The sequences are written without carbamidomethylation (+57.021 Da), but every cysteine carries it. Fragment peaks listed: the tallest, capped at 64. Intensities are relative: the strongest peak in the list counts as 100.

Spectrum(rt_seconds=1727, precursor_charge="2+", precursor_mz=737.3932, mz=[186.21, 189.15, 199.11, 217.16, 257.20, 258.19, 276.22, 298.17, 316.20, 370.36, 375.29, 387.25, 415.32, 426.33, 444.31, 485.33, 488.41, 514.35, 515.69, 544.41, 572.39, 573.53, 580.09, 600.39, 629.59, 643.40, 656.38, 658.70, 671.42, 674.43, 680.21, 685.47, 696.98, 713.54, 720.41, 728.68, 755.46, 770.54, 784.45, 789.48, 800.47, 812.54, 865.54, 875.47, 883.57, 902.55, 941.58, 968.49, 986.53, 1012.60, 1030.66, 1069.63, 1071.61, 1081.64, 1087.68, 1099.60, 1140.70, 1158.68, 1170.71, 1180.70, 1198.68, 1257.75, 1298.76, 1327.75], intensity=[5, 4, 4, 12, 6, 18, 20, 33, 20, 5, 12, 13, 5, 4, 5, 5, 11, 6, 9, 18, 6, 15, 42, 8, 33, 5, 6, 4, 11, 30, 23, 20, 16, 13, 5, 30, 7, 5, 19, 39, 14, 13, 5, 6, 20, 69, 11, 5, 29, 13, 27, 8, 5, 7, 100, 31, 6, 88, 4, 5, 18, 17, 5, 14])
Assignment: DTVAGKIDGELVEK
How sure: 99%
PTMs: none
Molecular formula: C63H108N16O24
Calculated monoisotopic mass: 1472.7722 Da
Precursor mass error: -0.3 ppm
Intensity explained: 82%
Backbone bonds with an ion: 12 of 13
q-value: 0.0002
Measured neutral mass: 1472.772 Da
Residues the ladder does not order: G9-E10
Explained peaks: 1087.68 (y(10)); 1158.68 (y(11)); 902.55 (y(8)); 580.09 (y(11)^2); 789.48 (y(7)); 629.59 (y(12)^2); 298.17 (b(3)-H2O); 1099.60 (b(11)); 728.68 (precursor-H2O^2); 674.43 (y(6)); 986.53 (b(10)); 1030.66 (y(9)); 680.21 (y(13)^2); 276.22 (y(2)); 316.20 (b(3)); 685.47 (b(7)); 1198.68 (b(12)); 258.19 (y(2)-H2O); 544.41 (a(6) or y(10)^2); 1257.75 (y(12)); 1327.75 (b(13)); 800.47 (b(8)); 387.25 (b(4)); 1012.60 (y(9)-H2O); 375.29 (y(3)); 217.16 (b(2)); 488.41 (y(4)); 600.39 (y(5)-NH3); 1069.63 (y(10)-H2O); 1081.64 (b(11)-H2O); 572.39 (b(6)); 1140.70 (y(11)-H2O); 656.38 (y(6)-H2O); 444.31 (b(5)); 968.49 (b(10)-H2O); 1180.70 (b(12)-H2O); 1071.61 (a(11)); 426.33 (b(5)-H2O); 1170.71 (a(12)); 199.11 (b(2)-H2O); 189.15 (a(2))

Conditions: Experimental condition: run type: fraction series; organism: Candidatus Nanohaloarchaeum antarcticus with Halorubrum lacusprofundi (enrichment co-culture); material: cells (whole cell protein extract); extract: SDS-PAGE gel slice, in-gel trypsin digest; fraction: gel slice 95-175 kDa. The digest was prepared with trypsin. The instrument in this experiment was Orbitrap Fusion Lumos. Low-resolution MS/MS; allow 0.5 m/z on fragment masses.